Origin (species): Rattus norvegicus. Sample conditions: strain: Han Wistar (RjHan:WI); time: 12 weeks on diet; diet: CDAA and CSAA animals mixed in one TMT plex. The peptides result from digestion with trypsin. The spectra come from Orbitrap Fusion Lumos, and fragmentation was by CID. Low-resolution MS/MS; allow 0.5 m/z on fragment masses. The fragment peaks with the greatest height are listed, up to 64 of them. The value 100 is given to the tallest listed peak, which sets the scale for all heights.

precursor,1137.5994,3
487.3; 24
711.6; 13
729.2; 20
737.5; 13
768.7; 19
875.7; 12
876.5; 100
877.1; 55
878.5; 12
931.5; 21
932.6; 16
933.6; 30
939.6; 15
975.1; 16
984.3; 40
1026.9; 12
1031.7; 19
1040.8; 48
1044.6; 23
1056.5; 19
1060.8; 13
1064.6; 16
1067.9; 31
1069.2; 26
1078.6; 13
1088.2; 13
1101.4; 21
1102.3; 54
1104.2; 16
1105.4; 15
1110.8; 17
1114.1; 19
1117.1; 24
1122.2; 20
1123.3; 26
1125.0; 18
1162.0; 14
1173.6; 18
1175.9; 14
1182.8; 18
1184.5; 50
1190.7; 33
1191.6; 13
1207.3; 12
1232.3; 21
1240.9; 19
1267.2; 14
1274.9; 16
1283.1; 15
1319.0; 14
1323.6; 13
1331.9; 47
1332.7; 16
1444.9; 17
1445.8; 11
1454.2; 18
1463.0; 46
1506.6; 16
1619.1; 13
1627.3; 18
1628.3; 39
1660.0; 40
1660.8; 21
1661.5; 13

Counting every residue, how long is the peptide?
Number of residues: 26.

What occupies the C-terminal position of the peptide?
Arginine [R].

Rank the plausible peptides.
[TMT6plex]-GLTFTEK[TMT6plex]WNTDNTLGTEITVEDQLAR
Probability: 99%

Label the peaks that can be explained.
876.5 is b11(2+) | 1184.5 is b17(2+) | 1040.8 is b14(2+) | 1463.0 is b22(2+) | 1660.0 is y15 | 984.3 is b13(2+) | 933.6 is b12(2+) | 1069.2 is b15(2+) | 487.3 is y4 | 1044.6 is y9 | 931.5 is y8 | 1660.8 is y15 isotope | 1031.7 is b14-18(2+) | 1240.9 is b18(2+) | 768.7 is b9(2+) | 1173.6 is y10 | 1444.9 is y13 | 1110.8 is b16-18(2+) | 932.6 is y8 isotope | 975.1 is b13-18(2+) | 1506.6 is y24(2+) | 1267.2 is y20(2+) | 711.6 is b8(2+) | 1619.1 is b25(2+) | 878.5 is b6 | 1445.8 is y13 isotope

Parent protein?
Non-selective voltage-gated ion channel VDAC1 (Vdac1, Q9Z2L0), residues 68 to 93.

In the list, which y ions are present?
y4, y8, y9, y10, y13, y15, y20 and y24.